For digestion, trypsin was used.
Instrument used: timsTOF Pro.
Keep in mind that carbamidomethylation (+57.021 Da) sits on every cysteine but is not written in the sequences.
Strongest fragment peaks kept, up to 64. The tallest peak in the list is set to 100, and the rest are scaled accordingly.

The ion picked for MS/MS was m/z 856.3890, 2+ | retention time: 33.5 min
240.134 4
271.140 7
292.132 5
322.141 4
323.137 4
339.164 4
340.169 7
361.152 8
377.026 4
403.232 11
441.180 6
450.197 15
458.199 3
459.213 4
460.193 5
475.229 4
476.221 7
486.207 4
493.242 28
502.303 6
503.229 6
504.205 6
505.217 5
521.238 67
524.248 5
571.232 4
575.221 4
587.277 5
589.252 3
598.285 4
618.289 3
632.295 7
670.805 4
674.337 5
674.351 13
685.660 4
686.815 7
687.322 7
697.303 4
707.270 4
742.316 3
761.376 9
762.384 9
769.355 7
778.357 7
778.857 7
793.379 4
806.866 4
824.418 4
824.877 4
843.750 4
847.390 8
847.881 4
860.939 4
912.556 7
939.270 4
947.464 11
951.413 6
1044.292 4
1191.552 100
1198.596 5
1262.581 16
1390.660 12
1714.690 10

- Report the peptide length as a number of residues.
  Residues: 15.

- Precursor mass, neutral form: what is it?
  With 1.00728 as the proton mass, (m/z − 1.00728) × 2 = 1710.763 Da.

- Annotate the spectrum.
  292.132 is YQ internal, 322.141 is b3, 403.232 is y3, 450.197 is b4, 493.242 is a5, 502.303 is y4, 503.229 is b5-H2O, 504.205 is b5-NH3, 521.238 is b5, 587.277 is y10-H2O^2, 618.289 is b6, 674.351 is y6, 686.815 is y12-H2O^2, 687.322 is y12-NH3^2, 761.376 is y7, 847.390 is p-H2O^2, 847.881 is p-NH3^2, 947.464 is y8, 951.413 is b8, 1191.552 is y10, 1198.596 is y11-CH4SO, 1262.581 is y11, 1390.660 is y12

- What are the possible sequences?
  1. ASYQAPM(+15.99)WSGDVEVR, probability 99%

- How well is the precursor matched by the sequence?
  theoretical_mz=856.3909; error=-2.2 ppm.

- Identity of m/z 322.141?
  m/z: 322.141 | Ion: b3 | Description: the first 3 residues (ASY), charge 1+

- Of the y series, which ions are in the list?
  y3, y4, y6, y7, y8, y10, y11 and y12.

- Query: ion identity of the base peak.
  Ion y10 is the peak at m/z 1191.552: the last 10 residues (PMWSGDVEVR), charge 1+.